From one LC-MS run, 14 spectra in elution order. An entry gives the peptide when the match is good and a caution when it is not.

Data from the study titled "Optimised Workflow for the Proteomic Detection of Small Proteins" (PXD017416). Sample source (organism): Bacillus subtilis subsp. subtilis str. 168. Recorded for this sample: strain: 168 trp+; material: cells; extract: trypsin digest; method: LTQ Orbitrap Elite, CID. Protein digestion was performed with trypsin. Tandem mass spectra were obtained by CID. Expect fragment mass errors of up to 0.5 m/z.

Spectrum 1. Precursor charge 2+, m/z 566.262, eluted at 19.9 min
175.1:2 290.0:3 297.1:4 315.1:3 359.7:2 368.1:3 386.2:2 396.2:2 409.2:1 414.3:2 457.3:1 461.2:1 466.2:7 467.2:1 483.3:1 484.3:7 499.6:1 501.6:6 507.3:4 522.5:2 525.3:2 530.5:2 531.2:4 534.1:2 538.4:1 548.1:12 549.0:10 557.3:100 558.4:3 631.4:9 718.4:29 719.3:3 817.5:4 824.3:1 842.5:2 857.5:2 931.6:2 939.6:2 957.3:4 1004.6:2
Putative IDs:
1. EANVSFH[+57.0215]DR (75%)
Matched peaks: 290.0 y2, 631.4 y4, 718.4 y5, 817.5 y6, 931.6 y7, 315.1 b3, 842.5 b7, 957.3 b8, 297.1 b3-H2O, 557.3 precursor-H2O^2+, 719.3 y5 13C

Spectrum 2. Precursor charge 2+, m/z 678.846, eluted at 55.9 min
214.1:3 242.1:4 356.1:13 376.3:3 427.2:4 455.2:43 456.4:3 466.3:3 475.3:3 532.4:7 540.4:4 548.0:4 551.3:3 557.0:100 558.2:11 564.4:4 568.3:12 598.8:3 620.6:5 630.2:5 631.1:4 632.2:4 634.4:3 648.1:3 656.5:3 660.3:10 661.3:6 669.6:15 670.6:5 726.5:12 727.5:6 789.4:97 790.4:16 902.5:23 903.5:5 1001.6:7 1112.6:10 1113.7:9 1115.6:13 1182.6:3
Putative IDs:
1. [+57.0215]-ALNVIPC[+57.0215]GYHR (70%)
Matched peaks: 475.3 y3, 532.4 y4, 789.4 y6, 902.5 y7, 1001.6 y8, 1115.6 y9, 242.1 b2, 356.1 b3, 455.2 b4, 568.3 b5, 1182.6 b10, 551.3 b5-NH3, 214.1 a2, 427.2 a4, 540.4 a5, 669.6 precursor-H2O^2+, 456.4 b4 13C, 790.4 y6 13C, 903.5 y7 13C

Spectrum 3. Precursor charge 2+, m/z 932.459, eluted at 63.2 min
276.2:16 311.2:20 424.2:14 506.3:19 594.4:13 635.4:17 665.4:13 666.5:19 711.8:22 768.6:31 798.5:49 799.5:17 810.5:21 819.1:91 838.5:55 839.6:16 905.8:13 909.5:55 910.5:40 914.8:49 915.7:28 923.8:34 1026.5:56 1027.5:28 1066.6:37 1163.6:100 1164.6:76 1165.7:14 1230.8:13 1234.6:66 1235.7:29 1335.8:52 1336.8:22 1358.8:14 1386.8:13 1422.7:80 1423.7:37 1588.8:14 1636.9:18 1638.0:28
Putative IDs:
1. [+57.0215]-GITISTAHVEYETETR (70%)
Matched peaks: 276.2 y2, 506.3 y4, 635.4 y5, 798.5 y6, 1026.5 y8, 1163.6 y9, 1234.6 y10, 1335.8 y11, 1422.7 y12, 711.8 y12^2+, 768.6 y13^2+, 1636.9 y14, 819.1 y14^2+, 838.5 b8, 1066.6 b10, 1358.8 b12, 1588.8 b14, 311.2 b3-H2O, 424.2 b4-H2O, 923.8 precursor-H2O^2+, 799.5 y6 13C, 839.6 b8 13C, 1027.5 y8 13C, 1164.6 y9 13C, 1235.7 y10 13C, 1336.8 y11 13C, 1423.7 y12 13C

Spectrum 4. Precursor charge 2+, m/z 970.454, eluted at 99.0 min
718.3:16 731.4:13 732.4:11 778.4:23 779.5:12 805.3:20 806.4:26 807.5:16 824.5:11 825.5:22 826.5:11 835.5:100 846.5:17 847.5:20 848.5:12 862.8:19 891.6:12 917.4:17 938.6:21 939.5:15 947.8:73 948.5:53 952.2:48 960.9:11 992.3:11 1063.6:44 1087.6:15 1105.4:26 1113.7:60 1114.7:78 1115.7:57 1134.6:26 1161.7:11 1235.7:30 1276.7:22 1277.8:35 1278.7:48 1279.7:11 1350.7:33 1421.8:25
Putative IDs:
1. FADNAADTADIGFD[+57.0215]AQLK (35%)
Matched peaks: 778.4 y6, 835.5 y7, 948.5 y8, 1063.6 y9, 1134.6 y10, 1235.7 y11, 1350.7 y12, 1421.8 y13, 806.4 b8, 992.3 b10, 1105.4 b11, 1087.6 b11-H2O, 779.5 y6 13C, 807.5 b8 13C

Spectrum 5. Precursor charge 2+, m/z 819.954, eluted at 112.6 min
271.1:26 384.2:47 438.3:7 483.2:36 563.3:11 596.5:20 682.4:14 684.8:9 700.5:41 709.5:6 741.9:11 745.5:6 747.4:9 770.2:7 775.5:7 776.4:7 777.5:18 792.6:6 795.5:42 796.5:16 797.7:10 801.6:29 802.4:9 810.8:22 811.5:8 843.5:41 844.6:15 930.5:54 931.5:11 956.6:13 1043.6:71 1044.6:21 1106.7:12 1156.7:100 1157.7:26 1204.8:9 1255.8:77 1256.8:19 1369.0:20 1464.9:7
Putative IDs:
1. [+57.0215]-VNIVIIDDHQLFR (70%)
Matched peaks: 563.3 y4, 700.5 y5, 930.5 y7, 1043.6 y8, 1156.7 y9, 1255.8 y10, 1369.0 y11, 684.8 y11^2+, 741.9 y12^2+, 271.1 b2, 384.2 b3, 483.2 b4, 596.5 b5, 709.5 b6, 1204.8 b10, 682.4 y5-H2O, 810.8 precursor-H2O^2+, 931.5 y7 13C, 1044.6 y8 13C, 1157.7 y9 13C, 1256.8 y10 13C

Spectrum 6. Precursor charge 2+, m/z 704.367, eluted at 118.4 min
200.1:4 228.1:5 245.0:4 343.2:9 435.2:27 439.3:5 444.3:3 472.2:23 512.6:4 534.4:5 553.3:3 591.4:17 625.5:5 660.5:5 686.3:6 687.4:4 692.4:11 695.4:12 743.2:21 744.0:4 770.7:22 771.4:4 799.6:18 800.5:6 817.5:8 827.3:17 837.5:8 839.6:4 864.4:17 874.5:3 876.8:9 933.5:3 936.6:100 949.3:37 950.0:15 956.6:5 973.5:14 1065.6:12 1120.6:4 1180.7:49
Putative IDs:
1. [+57.0215]-GLDEPFTGVFIR (60%)
Matched peaks: 435.2 y3, 534.4 y4, 591.4 y5, 692.4 y6, 839.6 y7, 936.6 y8, 1065.6 y9, 1180.7 y10, 228.1 b2, 343.2 b3, 472.2 b4, 817.5 b7, 874.5 b8, 973.5 b9, 1120.6 b10, 200.1 a2, 444.3 a4, 695.4 precursor-H2O^2+

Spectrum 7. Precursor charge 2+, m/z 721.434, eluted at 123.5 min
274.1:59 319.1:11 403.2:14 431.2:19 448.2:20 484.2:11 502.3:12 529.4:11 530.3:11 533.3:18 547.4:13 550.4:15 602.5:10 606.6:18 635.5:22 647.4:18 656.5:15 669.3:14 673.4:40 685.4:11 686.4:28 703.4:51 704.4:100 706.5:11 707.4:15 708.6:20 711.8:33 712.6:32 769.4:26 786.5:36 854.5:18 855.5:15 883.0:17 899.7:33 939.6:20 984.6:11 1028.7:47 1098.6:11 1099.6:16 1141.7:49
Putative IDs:
1. [+57.0215]-DKLELIAQTLLK (65%)
2. D[+57.0215]KLELIAQTLLK (5%)
Matched peaks for the first candidate: 602.5 y5, 673.4 y6, 786.5 y7, 899.7 y8, 1028.7 y9, 1141.7 y10, 635.5 y11^2+, 769.4 b6, 656.5 b5 or y6-NH3

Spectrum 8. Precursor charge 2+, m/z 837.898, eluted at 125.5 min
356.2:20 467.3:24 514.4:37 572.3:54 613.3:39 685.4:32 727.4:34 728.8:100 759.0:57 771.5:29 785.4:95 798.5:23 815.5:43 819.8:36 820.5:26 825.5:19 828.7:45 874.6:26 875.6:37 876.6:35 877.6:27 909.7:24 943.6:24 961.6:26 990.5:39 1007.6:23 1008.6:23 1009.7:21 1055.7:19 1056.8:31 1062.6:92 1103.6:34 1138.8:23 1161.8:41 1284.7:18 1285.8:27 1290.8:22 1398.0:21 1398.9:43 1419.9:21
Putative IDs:
1. [+57.0215]-TPEEVTEFLSEHIS (90%)
Matched peaks: 356.2 y3, 572.3 y5, 685.4 y6, 961.6 y8, 1062.6 y9, 1161.8 y10, 1290.8 y11, 1419.9 y12, 759.0 y13^2+, 514.4 b4, 613.3 b5, 990.5 b8, 1103.6 b9, 785.4 b13^2+, 467.3 y4-H2O, 943.6 y8-H2O, 825.5 b7-H2O, 828.7 precursor-H2O^2+

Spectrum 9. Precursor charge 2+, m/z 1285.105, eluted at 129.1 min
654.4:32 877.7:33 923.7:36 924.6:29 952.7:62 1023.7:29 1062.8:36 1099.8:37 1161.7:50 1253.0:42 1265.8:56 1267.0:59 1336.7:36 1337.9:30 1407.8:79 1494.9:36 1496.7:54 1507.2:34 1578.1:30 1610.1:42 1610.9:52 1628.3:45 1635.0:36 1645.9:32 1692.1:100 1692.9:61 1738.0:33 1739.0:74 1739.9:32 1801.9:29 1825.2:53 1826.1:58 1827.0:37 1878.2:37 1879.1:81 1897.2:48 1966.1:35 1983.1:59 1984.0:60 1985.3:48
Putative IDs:
1. FPEGFLWGGAVAAN[+0.9840]QVEGAYNEGGK (35%)
2. FPEGFLWGGAVAANQVEGAYNEGGK at M+1 (30%)
3. FPEGFLWGGAVAANQ[+0.9840]VEGAYNEGGK (10%)
Matched peaks for the first candidate: 1023.7 y10, 1267.0 y12, 1879.1 y19, 877.7 b7, 1062.8 b10, 1161.7 b11, 1645.9 b16

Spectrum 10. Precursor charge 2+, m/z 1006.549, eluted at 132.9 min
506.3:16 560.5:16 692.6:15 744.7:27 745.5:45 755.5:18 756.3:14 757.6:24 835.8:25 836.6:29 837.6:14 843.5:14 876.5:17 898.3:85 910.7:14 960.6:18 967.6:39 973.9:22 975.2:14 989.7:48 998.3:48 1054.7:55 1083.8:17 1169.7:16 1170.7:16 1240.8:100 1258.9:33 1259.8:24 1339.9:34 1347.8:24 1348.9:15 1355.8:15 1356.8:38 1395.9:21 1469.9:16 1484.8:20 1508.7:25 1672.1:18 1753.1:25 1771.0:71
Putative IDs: no confident match

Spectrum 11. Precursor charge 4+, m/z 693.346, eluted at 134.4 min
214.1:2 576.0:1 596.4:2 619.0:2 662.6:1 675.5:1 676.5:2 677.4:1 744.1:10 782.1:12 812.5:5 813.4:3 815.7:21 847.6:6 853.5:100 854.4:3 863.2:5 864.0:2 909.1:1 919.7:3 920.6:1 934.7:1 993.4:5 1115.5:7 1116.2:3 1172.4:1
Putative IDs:
1. [+57.0215]-GVITNPFFLTPDHQVFDAEHLMGK (35%)
Matched peaks: 812.5 y14^2+, 863.2 y15^2+, 919.7 y16^2+, 1115.5 y19^2+, 744.1 y19^3+, 782.1 y20^3+, 815.7 y21^3+, 214.1 b2, 853.5 y22^3+ or b15-H2O^2+

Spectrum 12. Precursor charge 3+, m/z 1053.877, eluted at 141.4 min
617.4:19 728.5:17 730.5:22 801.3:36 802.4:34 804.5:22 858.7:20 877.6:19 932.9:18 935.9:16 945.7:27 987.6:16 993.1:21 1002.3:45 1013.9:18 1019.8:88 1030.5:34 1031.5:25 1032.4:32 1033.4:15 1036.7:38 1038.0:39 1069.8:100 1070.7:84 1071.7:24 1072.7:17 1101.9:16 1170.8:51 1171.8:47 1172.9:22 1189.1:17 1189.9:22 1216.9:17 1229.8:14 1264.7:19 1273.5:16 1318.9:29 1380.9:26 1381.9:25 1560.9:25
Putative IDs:
1. [+57.0215]-ALKEDGIFVAQTDNPWFTPELITNVQR (30%)
Matched peaks: 617.4 y5, 730.5 y6, 1069.8 y9, 1170.8 y10, 801.3 y13^2+, 1189.1 y20^2+, 1101.9 b10, 1229.8 b11, 1264.7 y22-H2O^2+, 1030.5 y17^2+ or b9, 1070.7 y9 13C, 1171.8 y10 13C

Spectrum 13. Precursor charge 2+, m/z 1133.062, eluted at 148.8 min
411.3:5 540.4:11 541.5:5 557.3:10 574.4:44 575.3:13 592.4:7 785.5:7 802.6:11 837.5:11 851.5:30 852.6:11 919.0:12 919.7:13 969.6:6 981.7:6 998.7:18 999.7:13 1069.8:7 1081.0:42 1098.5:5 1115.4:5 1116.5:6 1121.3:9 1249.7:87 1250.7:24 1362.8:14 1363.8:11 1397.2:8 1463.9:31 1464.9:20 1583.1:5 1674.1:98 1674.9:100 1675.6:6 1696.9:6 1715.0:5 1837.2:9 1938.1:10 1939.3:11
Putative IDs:
1. [+57.0215]-GNVTYPITIDPSVWIFDDR (35%)
Matched peaks: 851.5 y6, 1249.7 y10, 1362.8 y11, 1463.9 y12, 1674.1 y14, 837.5 y14^2+, 1837.2 y15, 919.0 y15^2+, 1938.1 y16, 969.6 y16^2+, 592.4 b5, 802.6 b7, 411.3 b4-H2O, 574.4 b5-H2O, 785.5 b7-NH3, 998.7 b9-H2O, 1583.1 b14-H2O, 1696.9 b15-NH3, 852.6 y6 13C, 1250.7 y10 13C, 1363.8 y11 13C, 1464.9 y12 13C, 1674.9 y14 13C, 1939.3 y16 13C

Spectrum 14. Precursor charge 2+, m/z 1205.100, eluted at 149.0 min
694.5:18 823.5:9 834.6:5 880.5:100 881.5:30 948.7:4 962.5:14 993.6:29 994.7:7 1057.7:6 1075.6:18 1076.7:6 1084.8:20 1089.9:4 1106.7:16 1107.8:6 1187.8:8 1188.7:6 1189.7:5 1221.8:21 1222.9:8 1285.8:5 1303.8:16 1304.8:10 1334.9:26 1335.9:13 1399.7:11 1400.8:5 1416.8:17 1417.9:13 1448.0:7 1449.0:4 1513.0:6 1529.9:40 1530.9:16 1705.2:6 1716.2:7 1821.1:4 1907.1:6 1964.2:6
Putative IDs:
1. [+57.0215]-ALGFGSDQEILDLIGENEYLR (65%)
Matched peaks: 694.5 y5, 823.5 y6, 880.5 y7, 993.6 y8, 1106.7 y9, 1221.8 y10, 1334.9 y11, 1448.0 y12, 1907.1 y16, 1964.2 y17, 1084.8 y19^2+, 962.5 b9, 1075.6 b10, 1188.7 b11, 1303.8 b12, 1416.8 b13, 1529.9 b14, 1057.7 b10-H2O, 1285.8 b12-H2O, 1399.7 b13-NH3, 1513.0 b14-NH3, 881.5 y7 13C, 994.7 y8 13C, 1076.7 b10 13C, 1107.8 y9 13C, 1189.7 b11 13C, 1222.9 y10 13C, 1304.8 b12 13C, 1335.9 y11 13C, 1400.8 b13-NH3 13C, 1417.9 b13 13C, 1449.0 y12 13C, 1530.9 b14 13C